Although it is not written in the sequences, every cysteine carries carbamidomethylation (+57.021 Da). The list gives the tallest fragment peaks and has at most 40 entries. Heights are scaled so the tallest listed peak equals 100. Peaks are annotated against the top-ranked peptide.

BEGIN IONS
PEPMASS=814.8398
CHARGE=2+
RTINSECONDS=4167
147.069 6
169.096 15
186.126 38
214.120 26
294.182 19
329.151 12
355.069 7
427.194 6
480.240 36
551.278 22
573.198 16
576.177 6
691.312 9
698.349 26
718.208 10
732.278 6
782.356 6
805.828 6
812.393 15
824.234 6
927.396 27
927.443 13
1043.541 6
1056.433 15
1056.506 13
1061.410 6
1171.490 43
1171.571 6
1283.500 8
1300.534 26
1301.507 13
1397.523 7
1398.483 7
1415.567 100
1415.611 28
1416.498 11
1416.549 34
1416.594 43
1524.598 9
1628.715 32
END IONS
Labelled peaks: 294.182 (y2+) | 480.240 (y4+) | 551.278 (y5+) | 698.349 (y6+) | 812.393 (y7+) | 1171.490 (y10+) | 1300.534 (y11+) | 1415.567 (y12+) | 214.120 (b2+) | 329.151 (b3+) | 1283.500 (y11-NH3+) | 1397.523 (y12-H2O+) | 186.126 (a2+) | 805.828 (parent-H2O++)
Assignment: NVDEDEDNFAGEFK [confident]
Elemental formula: C69H97N17O29
Precursor error: +0.8 ppm
Share of listed intensity explained: 52%
Observed mass: 1627.665 Da
Residues the ladder does not order: N1-V2, D5-D7, G11-E12, F13-K14

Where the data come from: Biological source: Fasciola hepatica. Sample details: material: extracellular vesicles from excretory-secretory products; time: adult stage, 5 h culture; extract: gravity flow dialysis isolation. The digesting enzyme was trypsin.